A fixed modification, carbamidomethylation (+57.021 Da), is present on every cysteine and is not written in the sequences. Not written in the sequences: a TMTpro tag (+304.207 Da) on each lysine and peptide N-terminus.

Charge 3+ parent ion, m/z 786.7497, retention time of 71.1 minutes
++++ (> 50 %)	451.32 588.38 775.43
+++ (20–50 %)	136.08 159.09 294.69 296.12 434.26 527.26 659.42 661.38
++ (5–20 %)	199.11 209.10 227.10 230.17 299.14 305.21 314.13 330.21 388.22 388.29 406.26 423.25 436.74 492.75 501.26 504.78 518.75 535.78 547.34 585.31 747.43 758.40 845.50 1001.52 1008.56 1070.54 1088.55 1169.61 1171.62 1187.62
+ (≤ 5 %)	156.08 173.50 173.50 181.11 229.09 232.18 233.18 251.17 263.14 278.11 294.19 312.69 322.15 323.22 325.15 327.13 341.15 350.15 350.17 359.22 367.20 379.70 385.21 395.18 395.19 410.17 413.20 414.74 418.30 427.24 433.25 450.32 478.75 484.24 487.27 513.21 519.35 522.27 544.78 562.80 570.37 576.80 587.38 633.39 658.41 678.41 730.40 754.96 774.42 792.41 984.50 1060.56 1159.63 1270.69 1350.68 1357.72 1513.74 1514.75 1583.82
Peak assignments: y1 +K = 451.32, y2 +H = 588.38, y2++ = 294.69, y3 +A = 659.42, y3++ = 330.21, y4 +W = 845.50, y4++ = 423.25, y5 +Y = 1008.56, y5++ = 504.78, y6 +Y = 1171.62, y7 +V = 1270.69, y8 +S = 1357.72, y10 +PE = 1583.82, y10++ = 792.41, b1 +E = 434.26, b2 +I = 547.34, b3 +N = 661.38, b4 +N = 775.43, b6 +PE = 1001.52, b7 +S = 1088.55, b8 +V = 1187.62, b9 +Y = 1350.68, b10 +Y = 1513.74, y2-H2O = 570.37, y4-NH3++ = 414.74, b4-NH3 = 758.40, b6-NH3 = 984.50, b7-H2O = 1070.54, b8-H2O = 1169.61, a1 = 406.26, a2 = 519.35, a3 = 633.39, a4 = 747.43, a7 = 1060.56, a8 = 1159.63, internal AH-CO = 181.11, internal PE-CO = 199.11, internal AH = 209.10, internal PE = 227.10, internal NN = 229.09, internal VY = 263.14, internal PES-H2O = 296.12, internal YY-CO = 299.14, internal PES = 314.13, internal YW-CO = 322.15, internal YY = 327.13, internal NPE = 341.15, internal YW = 350.15, internal SVY = 350.17, internal WAH = 395.18, internal PESV = 413.20, internal YYW = 513.21, imm Y = 136.08, imm W = 159.09, tag ion = 305.21, b10 isotope = 1514.75
Putative peptide: EINNPESVYYWAHK (confident, 99%)
Mods: only the fixed ones; Theoretical neutral mass: 2357.2301 Da; Precursor mass error: -1.2 ppm; Intensity explained: 76%; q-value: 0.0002; From protein: Deoxyhypusine synthase (Dhps, Q6AY53); Location: 213-226; Organism: Rattus norvegicus; Observed mass: 2357.227 Da

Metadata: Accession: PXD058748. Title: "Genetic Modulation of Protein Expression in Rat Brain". Sample source (organism): Rattus norvegicus. Experimental condition: material: whole brain. Protein cleavage by trypsin. Mass spectrometer Orbitrap Fusion, fragmentation HCD.